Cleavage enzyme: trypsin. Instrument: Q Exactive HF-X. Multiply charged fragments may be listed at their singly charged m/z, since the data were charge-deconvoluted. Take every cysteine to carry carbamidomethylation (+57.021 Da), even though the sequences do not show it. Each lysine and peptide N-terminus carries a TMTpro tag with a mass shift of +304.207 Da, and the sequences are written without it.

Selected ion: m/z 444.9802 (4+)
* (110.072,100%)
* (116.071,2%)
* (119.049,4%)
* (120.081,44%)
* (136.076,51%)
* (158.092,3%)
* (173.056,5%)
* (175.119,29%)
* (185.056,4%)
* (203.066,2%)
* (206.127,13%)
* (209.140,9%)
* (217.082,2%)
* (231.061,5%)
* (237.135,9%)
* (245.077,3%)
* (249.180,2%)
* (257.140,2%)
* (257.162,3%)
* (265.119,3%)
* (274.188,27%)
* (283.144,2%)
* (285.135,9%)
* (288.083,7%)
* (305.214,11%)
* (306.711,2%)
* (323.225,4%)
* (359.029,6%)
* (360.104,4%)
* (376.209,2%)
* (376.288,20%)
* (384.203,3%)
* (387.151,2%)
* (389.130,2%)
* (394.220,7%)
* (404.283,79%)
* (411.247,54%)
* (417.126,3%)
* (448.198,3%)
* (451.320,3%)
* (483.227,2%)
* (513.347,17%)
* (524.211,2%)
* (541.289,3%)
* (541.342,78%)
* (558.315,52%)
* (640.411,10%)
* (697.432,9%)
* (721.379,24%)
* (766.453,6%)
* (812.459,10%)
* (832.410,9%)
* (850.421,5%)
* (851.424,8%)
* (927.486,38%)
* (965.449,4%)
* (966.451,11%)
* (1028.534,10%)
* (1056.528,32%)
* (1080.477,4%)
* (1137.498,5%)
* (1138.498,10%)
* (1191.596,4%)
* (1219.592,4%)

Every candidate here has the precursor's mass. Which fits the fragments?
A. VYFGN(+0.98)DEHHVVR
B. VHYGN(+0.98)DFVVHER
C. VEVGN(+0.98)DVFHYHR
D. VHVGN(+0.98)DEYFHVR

VHVGN(+0.98)DEYFHVR, candidate D. b and y ion matches: 3 for A, 3 for B, 2 for C and 19 for D.

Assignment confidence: near certain
Explained peaks:
- 110.072: imm. H
- 120.081: imm. F
- 136.076: imm. Y
- 158.092: y1-17
- 173.056: int GN(+0.98)
- 175.119: y1
- 203.066: int N(+0.98)D-28
- 206.127: y3^2+
- 209.140: int HV-28
- 217.082: int DE-28
- 231.061: int N(+0.98)D
- 237.135: int HV
- 245.077: int DE
- 257.140: int FH-28
- 257.162: y2-17
- 274.188: y2
- 285.135: int FH
- 288.083: int GN(+0.98)D
- 305.214: tag ion
- 360.104: int N(+0.98)DE
- 376.288: a1
- 384.203: int FHV
- 387.151: int VGN(+0.98)D
- 394.220: y3-17
- 404.283: b1
- 411.247: y3
- 417.126: int GN(+0.98)DE
- 448.198: int YFH
- 483.227: y7^2+
- 513.347: a2
- 541.289: y4-17
- 541.342: b2
- 558.315: y4
- 640.411: b3
- 697.432: b4
- 721.379: y5
- 812.459: b5
- 832.410: y6-18
- 850.421: y6
- 927.486: b6
- 965.449: y7
- 1028.534: a7
- 1056.528: b7
- 1080.477: y8
- 1137.498: y9
- 1191.596: a8
- 1219.592: b8